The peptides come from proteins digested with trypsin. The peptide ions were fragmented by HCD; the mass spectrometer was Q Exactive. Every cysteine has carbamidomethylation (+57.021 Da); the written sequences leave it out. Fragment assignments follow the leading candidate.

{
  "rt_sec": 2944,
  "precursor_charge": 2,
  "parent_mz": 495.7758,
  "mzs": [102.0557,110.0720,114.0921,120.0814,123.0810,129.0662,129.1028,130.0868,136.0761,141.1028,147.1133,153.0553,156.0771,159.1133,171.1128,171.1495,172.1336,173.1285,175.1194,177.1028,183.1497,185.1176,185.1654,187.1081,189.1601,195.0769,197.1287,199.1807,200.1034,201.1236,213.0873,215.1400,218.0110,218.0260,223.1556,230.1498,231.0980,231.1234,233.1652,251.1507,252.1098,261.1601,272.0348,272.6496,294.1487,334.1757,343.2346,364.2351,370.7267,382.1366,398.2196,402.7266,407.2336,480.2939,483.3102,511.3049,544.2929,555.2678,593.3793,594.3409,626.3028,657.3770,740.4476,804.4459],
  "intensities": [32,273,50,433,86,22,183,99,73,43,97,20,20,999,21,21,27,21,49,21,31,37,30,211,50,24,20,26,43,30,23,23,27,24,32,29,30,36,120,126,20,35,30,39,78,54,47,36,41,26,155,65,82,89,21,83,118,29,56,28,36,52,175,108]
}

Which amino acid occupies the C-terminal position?
Lysine, i.e. K.

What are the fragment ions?
110.0720 → H immonium
120.0814 → F immonium
129.1028 → y1-H2O
130.0868 → y1-NH3
147.1133 → y1
159.1133 → a2
187.1081 → b2
223.1556 → int. LH-CO
230.1498 → y2-CH4SO
233.1652 → int. FL-CO
251.1507 → int. LH
261.1601 → int. FL
272.6496 → y4(2+)
294.1487 → y2
334.1757 → b3
343.2346 → y3-CH4SO
364.2351 → int. LHL
370.7267 → y6-CH4SO(2+)
398.2196 → int. FLH
402.7266 → y6(2+)
407.2336 → y3
480.2939 → y4-CH4SO
511.3049 → int. FLHL
544.2929 → y4
593.3793 → y5-CH4SO
657.3770 → y5
740.4476 → y6-CH4SO
804.4459 → y6

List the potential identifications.
SVFLHLM[Oxidation]K (99%)

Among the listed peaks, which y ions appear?
y1, y2, y3, y4, y5 and y6.

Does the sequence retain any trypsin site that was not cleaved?
Missed cleavages: none.

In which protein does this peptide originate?
TELO2-interacting protein 1 homolog (TTI1, O43156), residues 1029 to 1036.